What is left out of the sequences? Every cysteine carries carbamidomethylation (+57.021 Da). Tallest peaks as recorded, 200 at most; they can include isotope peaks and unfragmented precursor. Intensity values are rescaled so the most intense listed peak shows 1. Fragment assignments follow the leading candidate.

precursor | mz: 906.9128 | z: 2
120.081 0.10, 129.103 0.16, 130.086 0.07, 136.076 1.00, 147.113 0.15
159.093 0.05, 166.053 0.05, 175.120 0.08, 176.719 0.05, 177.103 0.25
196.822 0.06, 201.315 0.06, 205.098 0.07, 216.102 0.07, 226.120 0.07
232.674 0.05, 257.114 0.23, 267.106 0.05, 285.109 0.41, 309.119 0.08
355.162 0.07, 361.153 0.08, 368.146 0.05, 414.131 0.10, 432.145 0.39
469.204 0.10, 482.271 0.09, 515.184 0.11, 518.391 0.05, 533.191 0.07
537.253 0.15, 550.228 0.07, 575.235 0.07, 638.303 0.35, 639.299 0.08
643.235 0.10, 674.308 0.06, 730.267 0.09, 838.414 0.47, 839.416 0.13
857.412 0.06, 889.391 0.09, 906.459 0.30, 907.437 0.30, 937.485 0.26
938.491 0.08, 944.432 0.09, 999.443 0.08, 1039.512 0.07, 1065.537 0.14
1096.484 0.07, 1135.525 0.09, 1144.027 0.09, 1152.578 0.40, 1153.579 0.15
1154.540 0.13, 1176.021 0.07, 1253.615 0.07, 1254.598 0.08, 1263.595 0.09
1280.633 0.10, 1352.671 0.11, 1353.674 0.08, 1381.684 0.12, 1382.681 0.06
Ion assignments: 147.113 = y(1) +K, 537.253 = y(4) +CMV, 638.303 = y(5) +T, 838.414 = y(7) +SI, 937.485 = y(8) +V, 1065.537 = y(9) +Q, 1152.578 = y(10) +S, 1280.633 = y(11) +Q, 1381.684 = y(12) +T, 285.109 = b(2) +(+26.02)-EE, 432.145 = b(3) +M(+15.99), 533.191 = b(4) +T, 129.103 = y(1)-H2O, 130.086 = y(1)-NH3, 1263.595 = y(11)-NH3, 368.146 = b(3)-CH4SO, 414.131 = b(3)-H2O, 515.184 = b(4)-H2O, 643.235 = b(5)-H2O, 730.267 = b(6)-H2O, 257.114 = a(2), 839.416 = y(7) 13C, 938.491 = y(8) 13C, 1153.579 = y(10) 13C, 1382.681 = y(12) 13C
Proposed sequence: (+26.02)-EEM(+15.99)TQSQVSITCMVK
Assignment confidence: fairly confident
Modifications: an acetaldehyde adduct on the N-terminus and oxidation on M3 | Calculated monoisotopic mass: 1811.8104 Da | Mass error: +0.4 ppm | Explained intensity: 49% | Cleavages seen: 10 of 14 | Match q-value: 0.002 | Neutral mass: 1811.811 Da | Residues the ladder does not order: E1-E2, S9-I10, C12-V14

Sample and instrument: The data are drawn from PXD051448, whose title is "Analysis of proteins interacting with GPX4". Sample organism: Homo sapiens. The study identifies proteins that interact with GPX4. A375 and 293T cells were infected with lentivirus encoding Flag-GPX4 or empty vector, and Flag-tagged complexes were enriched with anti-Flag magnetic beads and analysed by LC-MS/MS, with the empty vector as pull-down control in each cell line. The sample: strain: A375; material: cell lysate; genotype: empty vector; extract: anti-Flag immunoprecipitation. Enzymatic digestion was performed using trypsin. Fragmentation was carried out by HCD, with LTQ Orbitrap as the instrument.